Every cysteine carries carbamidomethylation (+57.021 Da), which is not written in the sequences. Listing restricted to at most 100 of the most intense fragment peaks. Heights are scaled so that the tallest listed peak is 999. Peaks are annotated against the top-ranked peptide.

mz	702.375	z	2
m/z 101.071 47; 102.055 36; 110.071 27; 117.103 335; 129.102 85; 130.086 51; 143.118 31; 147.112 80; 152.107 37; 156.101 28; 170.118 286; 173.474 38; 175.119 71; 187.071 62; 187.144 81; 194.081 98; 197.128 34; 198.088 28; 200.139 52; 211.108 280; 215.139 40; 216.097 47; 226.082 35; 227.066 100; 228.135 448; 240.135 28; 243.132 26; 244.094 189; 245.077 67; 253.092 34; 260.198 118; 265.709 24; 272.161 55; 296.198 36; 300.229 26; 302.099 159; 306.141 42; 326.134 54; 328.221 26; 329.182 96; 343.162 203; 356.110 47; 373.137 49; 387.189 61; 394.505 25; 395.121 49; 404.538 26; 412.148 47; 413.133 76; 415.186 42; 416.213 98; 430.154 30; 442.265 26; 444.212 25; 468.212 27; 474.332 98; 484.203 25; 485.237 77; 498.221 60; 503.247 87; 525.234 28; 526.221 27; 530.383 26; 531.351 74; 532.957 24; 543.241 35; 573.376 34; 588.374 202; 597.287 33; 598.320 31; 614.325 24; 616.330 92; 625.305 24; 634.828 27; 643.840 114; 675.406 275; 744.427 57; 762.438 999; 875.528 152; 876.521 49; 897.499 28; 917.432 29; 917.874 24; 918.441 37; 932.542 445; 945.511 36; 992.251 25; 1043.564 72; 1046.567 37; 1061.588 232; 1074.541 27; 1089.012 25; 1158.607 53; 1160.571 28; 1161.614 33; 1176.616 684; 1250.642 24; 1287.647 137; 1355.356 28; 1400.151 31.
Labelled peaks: 147.11 -> y1 +K, 260.20 -> y2 +L, 474.33 -> y3 +K(+86.04), 531.35 -> y4 +G, 588.37 -> y5 +G, 675.41 -> y6 +S, 762.44 -> y7 +S, 875.53 -> y8 +I, 932.54 -> y9 +G, 1061.59 -> y10 +E, 1176.62 -> y11 +D, 228.14 -> b2 +VQ, 343.16 -> b3 +D, 129.10 -> y1-H2O, 130.09 -> y1-NH3, 744.43 -> y7-H2O, 1158.61 -> y11-H2O, 1287.65 -> y12-NH3, 643.84 -> y12-H2O++, 211.11 -> b2-NH3, 326.13 -> b3-NH3, 200.14 -> a2, 187.07 -> int. EG, 216.10 -> int. QD-CO, 227.07 -> int. DE-H2O, 244.09 -> int. QD, 245.08 -> int. DE, 272.16 -> int. GK(+86.04), 302.10 -> int. DEG, 329.18 -> int. GGK(+86.04), 373.14 -> int. QDE, 387.19 -> int. EGIS, 415.19 -> int. DEGI, 416.21 -> int. SGGK(+86.04), 442.27 -> int. GGK(+86.04)L, 101.07 -> Imm-Q, 102.06 -> Imm-E
Possible sequences:
1. VQDEGISSGGK(+86.04)LK (confidence 90%)
Formula: C59H102N16O23; Matched intensity: 67%; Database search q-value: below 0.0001; Species: Mus musculus; Measured neutral mass: 1402.735 Da; Residues whose order the peaks leave open: V1-Q2

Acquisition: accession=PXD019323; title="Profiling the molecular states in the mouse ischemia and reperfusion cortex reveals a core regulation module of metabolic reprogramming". The sample was sourced from Mus musculus. The digestion used trypsin. Instrument: Q Exactive Plus (fragmentation by HCD).